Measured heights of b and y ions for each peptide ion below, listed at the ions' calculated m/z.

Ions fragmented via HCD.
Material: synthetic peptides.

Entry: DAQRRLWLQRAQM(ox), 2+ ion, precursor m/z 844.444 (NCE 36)
948.472   5% [y7]; 786.931   100% [y12++]; 761.921   98% [b12++];
740.416   10% [b6]; 697.892   10% [b11++]; 687.383   7% [y10++];
662.373   20% [b10++]; 627.332   8% [b5]; 584.323   5% [b9++];
471.231   21% [b4]; 187.071   10% [b2]; 166.053   9% [y1]

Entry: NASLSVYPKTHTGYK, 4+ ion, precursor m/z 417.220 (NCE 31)
1094.563   6% [y9]; 931.500   40% [y8]; 834.447   13% [y7];
740.893   2% [y13++]; 706.352   26% [y6]; 697.377   8% [y12++];
640.835   60% [y11++]; 605.304   9% [y5]; 597.319   11% [y10++];
547.785   84% [y9++]; 473.235   1% [b5]; 468.245   19% [y4];
466.253   100% [y8++]; 465.254   1% [y12+++]; 427.559   17% [y11+++];
417.727   17% [y7++]; 398.549   1% [y10+++]; 367.198   8% [y3];
365.526   14% [y9+++]; 353.680   2% [y6++]; 311.171   7% [y8+++];
310.176   6% [y2]; 186.087   14% [b2]; 147.113   15% [y1]

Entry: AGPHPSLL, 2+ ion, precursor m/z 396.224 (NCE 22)
720.404   4% [y7]; 663.382   7% [y6]; 660.346   100% [b7];
566.330   1% [y5]; 547.262   21% [b6]; 460.230   1% [b5];
429.271   12% [y4]; 363.178   15% [b4]; 360.706   1% [y7++];
332.195   4% [y6++]; 330.677   6% [b7++]; 274.135   3% [b6++];
245.186   6% [y2]; 226.119   1% [b3]; 132.102   64% [y1];
129.066   5% [b2]

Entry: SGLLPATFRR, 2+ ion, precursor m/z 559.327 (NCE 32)
943.536   8% [b9]; 860.510   4% [y7]; 747.426   77% [y6];
650.373   6% [y5]; 579.336   4% [y4]; 539.319   1% [b6];
515.811   4% [y9++]; 487.301   5% [y8++]; 478.288   2% [y3];
468.282   1% [b5]; 430.759   26% [y7++]; 374.217   86% [y6++];
371.229   9% [b4]; 331.220   1% [y2]; 325.690   1% [y5++];
258.145   100% [b3]; 175.119   26% [y1]; 145.061   2% [b2]

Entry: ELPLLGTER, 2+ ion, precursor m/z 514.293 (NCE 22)
785.452   26% [y7]; 688.399   2% [y6]; 623.376   1% [b6];
575.315   9% [y5]; 566.355   2% [b5]; 462.231   20% [y4];
453.271   1% [b4]; 449.771   1% [y8++]; 405.209   1% [y3];
393.229   100% [y7++]; 340.187   1% [b3]; 304.162   1% [y2];
243.134   8% [b2]; 175.119   1% [y1]

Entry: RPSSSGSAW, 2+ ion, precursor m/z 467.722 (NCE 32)
730.348   100% [b8]; 659.311   36% [b7]; 572.279   8% [b6];
515.257   2% [b5]; 428.225   2% [b4]; 365.678   2% [b8++];
363.166   1% [y3]; 330.159   2% [b7++]; 276.134   15% [y2];
254.161   2% [b2]; 205.097   89% [y1]

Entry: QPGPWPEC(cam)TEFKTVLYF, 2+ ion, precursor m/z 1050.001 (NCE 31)
1533.729   69% [y12]; 1329.557   46% [b11]; 1307.634   10% [y10];
1182.488   11% [b10]; 985.971   11% [y16++]; 967.461   9% [b16++];
917.513   11% [y7]; 779.853   11% [b13++]; 770.445   28% [y6];
767.368   28% [y12++]; 566.272   19% [b5]; 442.234   11% [y3];
329.150   100% [y2]; 283.140   18% [b3]; 226.119   10% [b2];
166.086   5% [y1]

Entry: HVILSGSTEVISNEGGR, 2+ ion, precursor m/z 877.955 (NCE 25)
1617.844   7% [y16]; 1518.776   92% [y15]; 1466.749   5% [b14];
1405.692   47% [y14]; 1292.608   52% [y13]; 1205.576   35% [y12];
1148.554   10% [y11]; 1136.631   12% [b11]; 1061.522   13% [y10];
1023.547   9% [b10]; 960.474   10% [y9]; 924.479   6% [b9];
831.432   11% [y8]; 809.426   4% [y16++]; 732.363   16% [y7];
694.388   7% [b7]; 619.279   20% [y6]; 607.356   10% [b6];
550.335   17% [b5]; 463.303   33% [b4]; 350.219   46% [b3];
289.162   7% [y3]; 237.135   100% [b2]; 175.119   4% [y1]

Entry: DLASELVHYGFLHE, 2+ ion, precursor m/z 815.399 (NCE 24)
1401.680   4% [y12]; 1345.679   22% [b12]; 1330.643   9% [y11];
1243.611   7% [y10]; 1232.595   10% [b11]; 1114.568   21% [y9];
1085.526   7% [b10]; 1028.505   18% [b9]; 1001.484   32% [y8];
902.416   62% [y7]; 865.441   25% [b8]; 765.357   34% [y6];
757.886   23% [y13++]; 741.872   100% [b13++]; 728.383   27% [b7];
701.344   49% [y12++]; 665.825   35% [y11++]; 629.314   27% [b6];
622.309   7% [y10++]; 602.293   25% [y5]; 557.788   5% [y9++];
545.272   10% [y4]; 516.230   15% [b5]; 398.203   15% [y3];
387.187   8% [b4]; 300.155   20% [b3]; 285.119   65% [y2];
229.118   23% [b2]; 148.060   6% [y1]

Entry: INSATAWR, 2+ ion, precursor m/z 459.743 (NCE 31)
805.395   84% [y7]; 691.352   95% [y6]; 604.320   40% [y5];
533.283   97% [y4]; 432.235   35% [y3]; 361.198   30% [y2];
228.134   33% [b2]; 175.119   100% [y1]